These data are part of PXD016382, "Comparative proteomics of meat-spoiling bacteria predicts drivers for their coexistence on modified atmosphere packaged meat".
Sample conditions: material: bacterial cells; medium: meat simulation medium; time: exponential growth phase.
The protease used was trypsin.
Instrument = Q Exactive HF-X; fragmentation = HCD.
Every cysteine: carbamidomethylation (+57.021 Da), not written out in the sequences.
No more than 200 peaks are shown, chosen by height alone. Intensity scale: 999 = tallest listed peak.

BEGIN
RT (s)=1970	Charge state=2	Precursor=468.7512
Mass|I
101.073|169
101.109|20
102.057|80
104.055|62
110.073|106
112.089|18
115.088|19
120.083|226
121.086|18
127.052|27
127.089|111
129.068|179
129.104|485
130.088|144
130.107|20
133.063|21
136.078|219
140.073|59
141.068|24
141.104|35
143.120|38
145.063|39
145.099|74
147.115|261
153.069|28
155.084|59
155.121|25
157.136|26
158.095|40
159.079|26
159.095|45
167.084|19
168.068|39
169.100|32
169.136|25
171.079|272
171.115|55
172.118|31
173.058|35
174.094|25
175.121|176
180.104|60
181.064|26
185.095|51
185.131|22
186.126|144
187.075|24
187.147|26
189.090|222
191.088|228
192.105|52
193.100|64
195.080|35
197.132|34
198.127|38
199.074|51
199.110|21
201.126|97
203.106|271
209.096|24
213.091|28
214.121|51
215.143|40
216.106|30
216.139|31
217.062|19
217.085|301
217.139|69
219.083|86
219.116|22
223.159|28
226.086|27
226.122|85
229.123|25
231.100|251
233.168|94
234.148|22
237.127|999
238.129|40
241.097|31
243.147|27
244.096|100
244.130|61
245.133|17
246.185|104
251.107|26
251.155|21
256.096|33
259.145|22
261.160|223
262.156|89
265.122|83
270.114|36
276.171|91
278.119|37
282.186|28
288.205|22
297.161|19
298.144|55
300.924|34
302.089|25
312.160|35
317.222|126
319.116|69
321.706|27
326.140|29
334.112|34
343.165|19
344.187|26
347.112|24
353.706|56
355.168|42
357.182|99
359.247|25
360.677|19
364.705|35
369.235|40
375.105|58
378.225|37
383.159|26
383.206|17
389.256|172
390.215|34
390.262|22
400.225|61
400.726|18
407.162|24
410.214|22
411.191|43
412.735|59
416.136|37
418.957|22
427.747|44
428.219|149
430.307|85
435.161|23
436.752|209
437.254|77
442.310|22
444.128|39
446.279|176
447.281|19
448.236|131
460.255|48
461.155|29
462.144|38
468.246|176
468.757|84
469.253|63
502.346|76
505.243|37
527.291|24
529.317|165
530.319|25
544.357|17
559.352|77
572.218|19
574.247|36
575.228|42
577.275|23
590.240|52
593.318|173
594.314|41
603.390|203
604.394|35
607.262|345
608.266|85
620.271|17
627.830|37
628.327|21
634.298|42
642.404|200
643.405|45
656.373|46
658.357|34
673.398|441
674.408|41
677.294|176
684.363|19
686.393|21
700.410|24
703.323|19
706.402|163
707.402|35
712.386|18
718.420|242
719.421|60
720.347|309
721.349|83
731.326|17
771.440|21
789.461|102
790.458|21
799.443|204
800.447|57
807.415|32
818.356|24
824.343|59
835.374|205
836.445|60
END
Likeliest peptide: M[+15.9949]ADTLITR
Assignment confidence: probable
PTMs: oxidation on M1
Formula: C38H69N11O14S
Matched intensity: 14%
Bond coverage: 7 of 7
Organism: Brochothrix thermosphacta
Measured neutral mass: 935.488 Da
Order not shown by the fragments: none
Peak labels: 104.055 = M immonium, 112.089 = R-NH3 immonium, 155.084 = b(2)-CH4SO, 158.095 = y(1)-NH3, 175.121 = y(1), 191.088 = a(2), 219.083 = b(2), 259.145 = y(2)-NH3, 270.114 = b(3)-CH4SO, 276.171 = y(2), 334.112 = b(3), 389.256 = y(3), 390.262 = y(3) M+1, 407.162 = a(4), 435.161 = b(4), 436.752 = parent-CH4SO(2+), 437.254 = parent-CH4SO(2+) M+1, 502.346 = y(4), 603.390 = y(5), 604.394 = y(5) M+1, 700.410 = y(6)-H2O, 718.420 = y(6), 719.421 = y(6) M+1, 771.440 = y(7)-H2O, 789.461 = y(7), 790.458 = y(7) M+1
Looks chimeric with: TYNEIAVK/2 at m/z 469.26, with 147.115 = y(1), 246.185 = y(2), 265.122 = b(2), 317.222 = y(3), 430.307 = y(4), 559.352 = y(5), 673.398 = y(6)